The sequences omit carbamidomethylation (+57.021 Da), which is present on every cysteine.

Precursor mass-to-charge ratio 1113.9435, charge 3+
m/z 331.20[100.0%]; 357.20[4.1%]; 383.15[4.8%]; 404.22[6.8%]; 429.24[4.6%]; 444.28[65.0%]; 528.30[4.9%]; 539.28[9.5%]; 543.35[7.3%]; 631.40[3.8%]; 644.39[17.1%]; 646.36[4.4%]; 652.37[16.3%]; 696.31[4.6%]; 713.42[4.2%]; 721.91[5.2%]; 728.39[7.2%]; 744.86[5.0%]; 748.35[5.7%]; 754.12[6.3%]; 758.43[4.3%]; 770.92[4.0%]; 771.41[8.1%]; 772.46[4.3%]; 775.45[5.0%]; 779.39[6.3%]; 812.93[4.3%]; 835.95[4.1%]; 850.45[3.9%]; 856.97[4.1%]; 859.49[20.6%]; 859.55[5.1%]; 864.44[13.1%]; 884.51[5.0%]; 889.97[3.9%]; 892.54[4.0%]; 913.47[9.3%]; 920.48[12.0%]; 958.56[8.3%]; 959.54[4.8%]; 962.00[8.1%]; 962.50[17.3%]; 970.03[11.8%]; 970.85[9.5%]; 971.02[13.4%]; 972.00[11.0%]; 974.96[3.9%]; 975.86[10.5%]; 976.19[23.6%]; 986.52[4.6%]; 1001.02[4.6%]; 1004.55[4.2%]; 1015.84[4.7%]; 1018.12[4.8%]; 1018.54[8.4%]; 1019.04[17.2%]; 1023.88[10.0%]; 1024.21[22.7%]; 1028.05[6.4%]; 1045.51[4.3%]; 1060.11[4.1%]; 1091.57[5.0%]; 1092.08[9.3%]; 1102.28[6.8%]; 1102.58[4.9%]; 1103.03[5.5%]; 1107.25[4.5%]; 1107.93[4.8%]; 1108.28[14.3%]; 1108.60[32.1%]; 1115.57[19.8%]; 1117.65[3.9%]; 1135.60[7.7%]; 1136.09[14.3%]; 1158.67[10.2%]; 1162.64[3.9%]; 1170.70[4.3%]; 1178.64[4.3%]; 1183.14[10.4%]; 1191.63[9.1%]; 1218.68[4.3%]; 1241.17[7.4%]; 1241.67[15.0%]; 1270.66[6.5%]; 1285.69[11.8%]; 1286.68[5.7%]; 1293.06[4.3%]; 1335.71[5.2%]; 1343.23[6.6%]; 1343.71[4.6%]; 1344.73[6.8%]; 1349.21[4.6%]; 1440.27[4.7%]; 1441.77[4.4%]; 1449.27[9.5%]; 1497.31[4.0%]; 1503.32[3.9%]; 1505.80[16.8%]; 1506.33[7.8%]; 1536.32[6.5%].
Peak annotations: 331.20 [y3 +PSK], 444.28 [y4 +L], 543.35 [y5 +V], 644.39 [y6 +T], 772.46 [y7 +Q], 859.49 [y8 +S], 958.56 [y9 +V], 1158.67 [y11 +SL], 892.54 [y17++], 1344.73 [y25++], 539.28 [b4], 652.37 [b5 +I], 920.48 [b16++], 971.02 [b17++ +T], 1091.57 [b19++ +LQ], 1191.63 [b21++ +SL], 1241.17 [b22++ +V], 1335.71 [y25-H2O++], 1441.77 [y27-H2O++], 962.00 [b17-H2O++], 962.50 [b17-NH3++], 1018.54 [b18-H2O++], 1019.04 [b18-NH3++], 1183.14 [b21-NH3++], 1440.27 [b26-NH3++], 1107.93 [p-H2O+++], 1108.28 [p-NH3+++], 1092.08 [b19++ isotope], 1241.67 [b22++ isotope]
Candidate: YYIVIPAHNEQDLIGLTLQSLVSQTVLPSK (90%)
Chemical formula: C153H247N37O46 | Theoretical neutral mass: 3338.8126 Da | Explained intensity: 46% | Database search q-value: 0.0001 | Neutral mass: 3338.809 Da | Order not fixed by the main ion series: Y1-V4, P6-L13, I14-L16, L18-Q19, S20-L21, P28-K30

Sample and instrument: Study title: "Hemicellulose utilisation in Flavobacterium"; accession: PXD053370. The sample was sourced from Flavobacterium sp. F52. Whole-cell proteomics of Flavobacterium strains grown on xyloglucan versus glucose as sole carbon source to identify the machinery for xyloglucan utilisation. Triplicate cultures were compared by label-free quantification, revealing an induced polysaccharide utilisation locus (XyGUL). Recorded for this sample: material: whole cells; medium: minimal A medium with glucose. The proteins underwent trypsin digestion. Measured on Orbitrap Fusion.